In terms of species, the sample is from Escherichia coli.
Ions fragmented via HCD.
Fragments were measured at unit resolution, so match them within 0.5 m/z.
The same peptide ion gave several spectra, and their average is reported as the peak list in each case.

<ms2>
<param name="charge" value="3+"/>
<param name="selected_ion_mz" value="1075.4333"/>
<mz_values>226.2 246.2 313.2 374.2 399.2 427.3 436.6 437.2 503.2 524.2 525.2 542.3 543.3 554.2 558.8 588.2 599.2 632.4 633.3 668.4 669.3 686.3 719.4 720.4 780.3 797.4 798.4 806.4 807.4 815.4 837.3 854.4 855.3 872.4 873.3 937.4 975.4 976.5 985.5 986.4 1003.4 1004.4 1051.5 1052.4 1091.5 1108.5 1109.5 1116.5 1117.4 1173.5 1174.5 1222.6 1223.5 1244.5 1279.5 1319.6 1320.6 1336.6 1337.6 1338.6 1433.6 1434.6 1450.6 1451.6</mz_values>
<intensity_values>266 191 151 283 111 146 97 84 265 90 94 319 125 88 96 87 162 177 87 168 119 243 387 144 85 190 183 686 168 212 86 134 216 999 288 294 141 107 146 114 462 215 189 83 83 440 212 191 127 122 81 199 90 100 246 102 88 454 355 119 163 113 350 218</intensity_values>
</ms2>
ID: NASNDGSEGM[Oxidation]L[Label:13C(6)]GAGTGM[Oxidation]DANGGNGNMSSEEQAR
Assignment confidence: 0.90
Molecular formula: C113[13C]6H192N42O57S3 | Protein: Peptidoglycan-associated lipoprotein (pal, P0A912) | Taxon: Escherichia coli | Stretches of unproven order: N1-A19, A32-R33
What each peak is: y2 = 246.2, y3 = 374.2, y4 = 503.2, b6-NH3 = 542.3, b6-NH3 iso1 = 543.3, y5 = 632.4, y5 iso1 = 633.3, y6 = 719.4, y6 iso1 = 720.4, y7 = 806.4, y7 iso1 = 807.4, y8 = 937.4, y9 = 1051.5, y9 iso1 = 1052.4, y10-NH3 = 1091.5, y10 = 1108.5, y10 iso1 = 1109.5, y11 = 1222.6, y11 iso1 = 1223.5, b27-H2O++ = 1244.5, y12 = 1279.5, y13-NH3 = 1319.6, y13-NH3 iso1 = 1320.6, y13 = 1336.6, y13 iso1 = 1337.6, y14-NH3 = 1433.6, y14-NH3 iso1 = 1434.6, y14 = 1450.6, y14 iso1 = 1451.6